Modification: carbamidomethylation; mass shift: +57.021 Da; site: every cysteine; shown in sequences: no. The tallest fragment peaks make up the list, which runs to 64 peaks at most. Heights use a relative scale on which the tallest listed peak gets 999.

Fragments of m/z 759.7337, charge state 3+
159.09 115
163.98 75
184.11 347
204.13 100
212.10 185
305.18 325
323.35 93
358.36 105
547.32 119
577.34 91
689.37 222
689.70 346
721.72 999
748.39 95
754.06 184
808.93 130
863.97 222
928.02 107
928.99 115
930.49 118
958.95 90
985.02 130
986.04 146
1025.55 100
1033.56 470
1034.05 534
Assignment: unidentified

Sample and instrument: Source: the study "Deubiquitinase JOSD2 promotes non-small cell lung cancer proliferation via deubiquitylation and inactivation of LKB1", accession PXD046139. The sample under study is from Homo sapiens. Experimental condition: material: cell lysate affinity pull-down. The peptides come from proteins digested with trypsin. How were the spectra acquired? On Q Exactive Plus, using HCD.